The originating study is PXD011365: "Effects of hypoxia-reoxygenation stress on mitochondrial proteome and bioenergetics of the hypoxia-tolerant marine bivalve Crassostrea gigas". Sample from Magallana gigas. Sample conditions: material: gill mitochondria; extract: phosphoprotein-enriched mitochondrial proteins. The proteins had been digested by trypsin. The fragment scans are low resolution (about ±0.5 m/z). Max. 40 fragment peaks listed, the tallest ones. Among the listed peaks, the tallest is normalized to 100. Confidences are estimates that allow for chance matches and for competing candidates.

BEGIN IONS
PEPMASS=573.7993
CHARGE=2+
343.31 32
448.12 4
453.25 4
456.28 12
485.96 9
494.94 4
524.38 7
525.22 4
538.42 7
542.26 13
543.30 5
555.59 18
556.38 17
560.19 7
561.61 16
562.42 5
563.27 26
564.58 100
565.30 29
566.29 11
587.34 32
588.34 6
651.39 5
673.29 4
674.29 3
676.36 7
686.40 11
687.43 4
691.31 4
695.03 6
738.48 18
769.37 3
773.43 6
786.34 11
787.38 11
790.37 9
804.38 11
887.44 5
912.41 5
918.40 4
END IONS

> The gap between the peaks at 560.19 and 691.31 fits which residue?
Difference 131.12, in line with methionine (M) (residue mass 131.04).

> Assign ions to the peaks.
y3 (343.31), y4 (456.28), y5 (587.34), y6 (686.40), y7 (773.43), y8 (887.44), y9++ (494.94), b6 (560.19), b7 (691.31), b8 (804.38), y9-H2O++ (485.96), b6-H2O (542.26), b7-H2O (673.29), b8-H2O (786.34), b8-NH3 (787.38), p-H2O++ (564.58), y5 13C (588.34), y6 13C (687.43)

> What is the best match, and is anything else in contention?
TGTNSVMIPAR
Certainty: secure

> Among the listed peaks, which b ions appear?
b6, b7 and b8.

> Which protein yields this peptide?
Uncharacterized protein (CGI_10021497, K1PT84), residues 162 to 172 (other genes whose proteins hold it: 1).